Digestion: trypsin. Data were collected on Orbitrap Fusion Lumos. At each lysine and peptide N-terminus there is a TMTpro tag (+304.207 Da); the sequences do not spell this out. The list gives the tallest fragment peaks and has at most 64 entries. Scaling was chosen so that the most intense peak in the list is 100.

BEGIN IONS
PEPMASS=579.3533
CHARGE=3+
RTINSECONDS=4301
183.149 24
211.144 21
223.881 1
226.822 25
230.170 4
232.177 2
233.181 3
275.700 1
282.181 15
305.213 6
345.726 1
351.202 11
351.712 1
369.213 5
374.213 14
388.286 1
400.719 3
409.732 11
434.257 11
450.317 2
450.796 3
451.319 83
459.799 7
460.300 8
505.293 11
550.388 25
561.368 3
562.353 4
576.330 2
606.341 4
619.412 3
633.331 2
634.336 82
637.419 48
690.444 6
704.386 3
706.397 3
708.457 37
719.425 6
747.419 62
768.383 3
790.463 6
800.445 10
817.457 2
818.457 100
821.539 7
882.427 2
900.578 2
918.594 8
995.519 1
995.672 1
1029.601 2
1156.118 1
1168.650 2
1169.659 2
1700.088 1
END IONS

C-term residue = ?
K, that is, lysine.

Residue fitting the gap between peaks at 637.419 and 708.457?
The difference is 71.038, which corresponds to alanine (A), residue mass 71.037.

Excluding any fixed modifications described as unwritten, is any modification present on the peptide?
Modifications to report: none.

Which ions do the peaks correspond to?
internal-PL-CO	183.149
internal-PL	211.144
y2(2+)	275.700
internal-LAP	282.181
cleaved tag	305.213
y4-H2O(2+)	345.726
internal-PLAS	369.213
b1	434.257
y6-H2O(2+)	450.796
y1	451.319
y6(2+)	459.799
y6(2+) iso1	460.300
b2	505.293
y2	550.388
a3	606.341
y3-H2O	619.412
b3	634.336
y3	637.419
y4-H2O	690.444
y4	708.457
a4	719.425
b4	747.419
a5	790.463
b5-H2O	800.445
b5	818.457
y5	821.539
y6-H2O	900.578
y6	918.594
b9-H2O	1168.650
b9-H2O iso1	1169.659

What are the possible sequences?
EAELAPLASVK
Estimated probability: 99%

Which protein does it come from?
Succinate-semialdehyde dehydrogenase (NADP+) (gabD, Q6MLS9), residues 290 to 300.

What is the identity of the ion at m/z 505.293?
m/z 505.293 is due to b2, that is, the first 2 residues (EA), charge 1+.

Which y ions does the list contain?
y1, y2, y3, y4, y5 and y6.

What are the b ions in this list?
b1, b2, b3, b4 and b5.